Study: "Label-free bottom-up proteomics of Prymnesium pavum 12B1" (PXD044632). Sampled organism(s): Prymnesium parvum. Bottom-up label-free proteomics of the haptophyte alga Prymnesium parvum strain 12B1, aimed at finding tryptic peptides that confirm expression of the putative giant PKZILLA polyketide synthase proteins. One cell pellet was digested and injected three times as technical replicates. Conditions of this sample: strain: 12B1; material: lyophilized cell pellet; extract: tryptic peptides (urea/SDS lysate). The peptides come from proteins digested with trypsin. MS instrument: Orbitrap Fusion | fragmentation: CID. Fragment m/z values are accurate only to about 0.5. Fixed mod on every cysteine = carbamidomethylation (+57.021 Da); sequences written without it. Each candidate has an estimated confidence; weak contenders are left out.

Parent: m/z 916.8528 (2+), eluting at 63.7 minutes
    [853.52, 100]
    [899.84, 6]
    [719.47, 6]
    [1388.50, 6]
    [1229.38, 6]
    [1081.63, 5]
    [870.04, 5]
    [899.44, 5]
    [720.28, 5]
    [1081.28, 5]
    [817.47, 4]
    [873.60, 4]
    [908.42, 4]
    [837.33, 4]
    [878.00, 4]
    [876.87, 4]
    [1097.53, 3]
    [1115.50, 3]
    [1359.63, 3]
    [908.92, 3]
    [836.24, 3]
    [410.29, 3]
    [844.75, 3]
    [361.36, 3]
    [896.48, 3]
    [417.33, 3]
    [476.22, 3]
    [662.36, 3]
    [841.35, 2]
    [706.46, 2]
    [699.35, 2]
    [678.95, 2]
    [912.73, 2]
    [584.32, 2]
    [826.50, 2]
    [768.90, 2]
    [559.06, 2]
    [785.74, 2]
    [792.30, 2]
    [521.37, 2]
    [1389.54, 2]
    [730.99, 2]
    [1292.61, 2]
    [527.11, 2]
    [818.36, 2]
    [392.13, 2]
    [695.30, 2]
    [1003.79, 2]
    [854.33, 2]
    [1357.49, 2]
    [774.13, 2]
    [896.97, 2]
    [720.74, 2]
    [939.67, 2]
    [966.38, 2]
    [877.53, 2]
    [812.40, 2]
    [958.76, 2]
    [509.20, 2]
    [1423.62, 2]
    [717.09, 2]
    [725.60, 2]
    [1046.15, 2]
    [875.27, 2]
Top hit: EASSACFDECSLDGER
Match confidence: 60%
Alternative assignments: another sequence or form, probability 40%
Measured neutral mass: 1831.691 Da
Marked peaks:
m/z 361.36: y3 +GER
m/z 476.22: y4 +D
m/z 836.24: y7 +CSL